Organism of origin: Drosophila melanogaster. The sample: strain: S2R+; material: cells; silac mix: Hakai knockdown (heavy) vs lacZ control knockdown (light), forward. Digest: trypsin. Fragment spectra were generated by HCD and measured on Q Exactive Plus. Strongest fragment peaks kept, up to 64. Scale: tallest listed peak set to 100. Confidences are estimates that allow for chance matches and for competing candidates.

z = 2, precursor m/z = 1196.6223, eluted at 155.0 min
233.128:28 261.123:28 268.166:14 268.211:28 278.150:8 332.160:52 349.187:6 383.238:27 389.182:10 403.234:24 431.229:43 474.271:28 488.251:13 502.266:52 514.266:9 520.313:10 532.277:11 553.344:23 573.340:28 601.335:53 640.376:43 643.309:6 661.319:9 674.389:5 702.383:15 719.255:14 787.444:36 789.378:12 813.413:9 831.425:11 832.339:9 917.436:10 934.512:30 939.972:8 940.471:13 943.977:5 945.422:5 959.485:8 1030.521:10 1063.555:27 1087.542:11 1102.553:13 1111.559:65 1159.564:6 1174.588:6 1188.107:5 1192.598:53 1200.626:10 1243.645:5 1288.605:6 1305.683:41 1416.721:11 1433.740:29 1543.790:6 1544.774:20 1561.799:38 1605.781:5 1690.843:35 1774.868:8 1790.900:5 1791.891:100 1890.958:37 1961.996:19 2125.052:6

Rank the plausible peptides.
GLPYAVTEQQIEEFFSGLDIK[Label:13C(6)15N(2)], 0.90

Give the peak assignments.
233.128 = internal PY-CO | 261.123 = internal PY | 268.166 = b3 | 268.211 = y2 | 332.160 = internal PYA | 383.238 = y3 | 403.234 = a4 | 431.229 = b4 | 474.271 = a5 | 502.266 = b5 | 532.277 = internal PYAVT | 553.344 = y5 | 573.340 = a6 | 601.335 = b6 | 640.376 = y6 | 661.319 = internal PYAVTE | 674.389 = a7 | 702.383 = b7 | 787.444 = y7 | 813.413 = b8-H2O | 831.425 = b8 | 934.512 = y8 | 959.485 = b9 | 1063.555 = y9 | 1087.542 = b10 | 1102.553 = y19-H2O²⁺ | 1111.559 = y19²⁺ | 1174.588 = y10-H2O | 1188.107 = parent-NH3²⁺ | 1192.598 = y10 | 1200.626 = b11 | 1305.683 = y11 | 1416.721 = y12-NH3 | 1433.740 = y12 | 1543.790 = y13-H2O | 1544.774 = y13-NH3 | 1561.799 = y13 | 1605.781 = b14 | 1690.843 = y14 | 1774.868 = y15-NH3 | 1791.891 = y15 | 1890.958 = y16 | 1961.996 = y17

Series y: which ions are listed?
y2, y3, y5, y6, y7, y8, y9, y10, y11, y12, y13, y14, y15, y16, y17 and y19.

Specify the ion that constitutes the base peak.
The signal at m/z 1791.891 is annotated y15: the last 15 residues (TEQQIEEFFSGLDIK), charge 1+.

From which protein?
Glorund, isoform D (glo, A0ACD4DAT6), residues 152 to 172.

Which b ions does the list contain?
b3, b4, b5, b6, b7, b8, b9, b10, b11 and b14.